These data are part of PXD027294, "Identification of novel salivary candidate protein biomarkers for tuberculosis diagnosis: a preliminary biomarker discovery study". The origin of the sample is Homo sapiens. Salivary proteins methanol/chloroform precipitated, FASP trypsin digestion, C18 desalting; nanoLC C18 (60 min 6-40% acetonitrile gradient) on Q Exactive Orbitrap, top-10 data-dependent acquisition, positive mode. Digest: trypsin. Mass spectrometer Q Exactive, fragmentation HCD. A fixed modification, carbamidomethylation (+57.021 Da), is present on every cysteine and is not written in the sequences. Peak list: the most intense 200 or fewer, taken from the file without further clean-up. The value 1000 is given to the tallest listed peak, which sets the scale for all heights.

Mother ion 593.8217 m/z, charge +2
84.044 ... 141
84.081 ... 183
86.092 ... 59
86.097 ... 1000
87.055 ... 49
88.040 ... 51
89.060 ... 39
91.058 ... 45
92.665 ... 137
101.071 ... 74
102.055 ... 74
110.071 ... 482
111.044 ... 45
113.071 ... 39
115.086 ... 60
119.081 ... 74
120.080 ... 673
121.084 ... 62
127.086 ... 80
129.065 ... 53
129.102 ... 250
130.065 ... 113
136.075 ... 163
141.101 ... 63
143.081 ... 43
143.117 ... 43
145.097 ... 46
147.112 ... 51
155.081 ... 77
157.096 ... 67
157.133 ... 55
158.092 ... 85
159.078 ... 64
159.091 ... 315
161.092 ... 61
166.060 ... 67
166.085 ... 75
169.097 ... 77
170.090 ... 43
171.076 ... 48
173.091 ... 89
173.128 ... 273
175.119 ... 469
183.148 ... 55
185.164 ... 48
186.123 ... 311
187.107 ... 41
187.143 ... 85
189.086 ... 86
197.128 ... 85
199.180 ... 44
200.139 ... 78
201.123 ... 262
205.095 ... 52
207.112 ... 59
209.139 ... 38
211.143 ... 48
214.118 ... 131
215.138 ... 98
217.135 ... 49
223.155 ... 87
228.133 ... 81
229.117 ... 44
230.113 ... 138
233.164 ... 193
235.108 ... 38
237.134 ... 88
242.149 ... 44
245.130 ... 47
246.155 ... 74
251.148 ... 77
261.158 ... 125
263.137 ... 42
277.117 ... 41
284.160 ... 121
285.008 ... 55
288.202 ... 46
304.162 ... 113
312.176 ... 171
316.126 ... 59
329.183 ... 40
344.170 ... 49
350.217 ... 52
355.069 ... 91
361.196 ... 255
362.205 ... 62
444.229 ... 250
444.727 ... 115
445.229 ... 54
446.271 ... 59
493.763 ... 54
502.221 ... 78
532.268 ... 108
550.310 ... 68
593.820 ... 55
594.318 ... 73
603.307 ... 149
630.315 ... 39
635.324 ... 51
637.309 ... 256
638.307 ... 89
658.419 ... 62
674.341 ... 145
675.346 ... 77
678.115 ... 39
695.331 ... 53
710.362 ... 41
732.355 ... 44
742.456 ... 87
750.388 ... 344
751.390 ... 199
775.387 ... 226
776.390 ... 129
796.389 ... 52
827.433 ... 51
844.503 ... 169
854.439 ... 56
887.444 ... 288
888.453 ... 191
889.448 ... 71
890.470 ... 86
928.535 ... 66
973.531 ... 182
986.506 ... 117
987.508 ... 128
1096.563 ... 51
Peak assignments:
- 175.119: y1
- 361.196: y2
- 637.309: y4
- 750.388: y5
- 887.444: y6
- 444.229: y6^2+
- 986.506: y7
- 493.763: y7^2+
- 550.310: y8^2+
- 201.123: b2
- 158.092: y1-NH3
- 344.170: y2-NH3
- 173.128: a2
- 593.820: precursor^2+
- 209.139: int(VH-CO)
- 223.155: int(HL-CO)
- 233.164: int(LF-CO)
- 237.134: int(VH)
- 251.148: int(HL)
- 261.158: int(LF)
- 277.117: int(FE)
- 316.126: int(EW)
- 350.217: int(IVH)
- 84.044: immonium E-H2O
- 86.097: immonium L/I
- 102.055: immonium E
- 110.071: immonium H
- 120.080: immonium F
- 159.091: immonium W
- 121.084: immonium F isotope
- 444.727: y6^2+ isotope
- 445.229: y6^2+ 2nd isotope
- 594.318: precursor^2+ isotope
- 638.307: y4 isotope
- 751.390: y5 isotope
- 888.453: y6 isotope
- 987.508: y7 isotope
Leading candidate: SIVHLFEWR (confidence 0.99)
PTMs: none; Elemental formula: C57H83N15O13; Theoretical neutral mass: 1185.6295 Da; Explained intensity: 50%; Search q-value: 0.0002; Observed mass: 1185.629 Da; Termini: one end was not made by the enzyme; Residues whose order the peaks leave open: F6-E7